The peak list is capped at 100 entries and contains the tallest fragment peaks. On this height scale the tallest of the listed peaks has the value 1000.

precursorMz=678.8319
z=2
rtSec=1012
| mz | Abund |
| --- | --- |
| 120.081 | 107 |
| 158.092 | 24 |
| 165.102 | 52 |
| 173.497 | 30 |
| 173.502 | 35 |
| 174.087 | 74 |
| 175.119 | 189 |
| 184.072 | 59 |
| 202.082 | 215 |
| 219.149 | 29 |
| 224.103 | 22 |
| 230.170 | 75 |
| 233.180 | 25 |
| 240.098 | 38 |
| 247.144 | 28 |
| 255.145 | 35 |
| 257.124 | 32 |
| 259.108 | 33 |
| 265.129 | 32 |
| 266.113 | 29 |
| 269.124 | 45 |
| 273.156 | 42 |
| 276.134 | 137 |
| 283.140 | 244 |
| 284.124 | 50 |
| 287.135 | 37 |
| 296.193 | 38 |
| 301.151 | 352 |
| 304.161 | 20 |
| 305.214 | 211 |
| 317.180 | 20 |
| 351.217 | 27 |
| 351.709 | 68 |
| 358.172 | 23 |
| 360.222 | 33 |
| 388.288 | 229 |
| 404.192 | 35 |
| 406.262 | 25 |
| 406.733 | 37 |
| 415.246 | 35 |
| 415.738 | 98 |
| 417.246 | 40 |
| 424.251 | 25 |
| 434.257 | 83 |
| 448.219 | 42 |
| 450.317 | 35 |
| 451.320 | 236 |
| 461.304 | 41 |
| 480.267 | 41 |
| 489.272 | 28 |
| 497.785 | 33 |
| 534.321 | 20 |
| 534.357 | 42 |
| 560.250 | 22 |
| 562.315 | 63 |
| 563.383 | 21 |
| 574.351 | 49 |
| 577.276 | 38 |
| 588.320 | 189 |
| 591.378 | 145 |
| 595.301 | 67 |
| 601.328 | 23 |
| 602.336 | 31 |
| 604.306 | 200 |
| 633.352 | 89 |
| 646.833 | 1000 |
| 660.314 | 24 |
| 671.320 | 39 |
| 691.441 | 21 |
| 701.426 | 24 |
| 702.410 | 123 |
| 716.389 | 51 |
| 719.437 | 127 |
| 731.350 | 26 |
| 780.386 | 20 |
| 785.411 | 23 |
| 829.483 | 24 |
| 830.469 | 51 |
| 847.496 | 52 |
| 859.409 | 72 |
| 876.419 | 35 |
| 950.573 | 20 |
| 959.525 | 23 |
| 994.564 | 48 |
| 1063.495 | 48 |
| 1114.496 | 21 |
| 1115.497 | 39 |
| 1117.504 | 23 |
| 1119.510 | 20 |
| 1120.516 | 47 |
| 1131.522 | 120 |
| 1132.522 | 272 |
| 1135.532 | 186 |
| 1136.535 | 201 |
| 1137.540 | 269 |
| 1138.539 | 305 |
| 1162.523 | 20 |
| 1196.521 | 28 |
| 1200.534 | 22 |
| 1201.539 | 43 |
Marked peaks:
y1	175.119
y2	304.161
y3	417.246
y4	577.276
b1	434.257
b2	562.315
b3	633.352
b4	780.386
y1-NH3	158.092
y2-NH3	287.135
y4-NH3	560.250
y5-CH4SO	660.314
y6-CH4SO	731.350
y7-CH4SO	859.409
b4-CH4SO	716.389
b5-CH4SO	876.419
a1	406.262
a2	534.321
prec-CH4SO++	646.833
intact tag	305.214
Ranked matches:
#1 (+304.21)-EQAM(+15.99)C(+57.02)LER (confidence 0.90)
Mods: a TMTpro tag on the N-terminus, oxidation on M4 and carbamidomethylation on C5; Molecular formula: C48[13C]7H94N14[15N]2O19S2; Theoretical neutral mass: 1355.6498 Da; Precursor error: -0.4 ppm; Matched intensity: 26%; Cleavages seen: 7 of 7; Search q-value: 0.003; Species: Rattus norvegicus; Precursor neutral mass: 1355.649 Da; Stretches of unproven order: none

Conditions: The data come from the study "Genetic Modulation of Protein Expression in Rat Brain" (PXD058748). organism=Rattus norvegicus. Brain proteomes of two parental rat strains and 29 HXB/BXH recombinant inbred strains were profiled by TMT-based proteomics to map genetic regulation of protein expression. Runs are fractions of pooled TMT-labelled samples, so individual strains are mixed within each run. Digestion protease: trypsin. The instrument in this experiment was Orbitrap Fusion; ions were fragmented by HCD.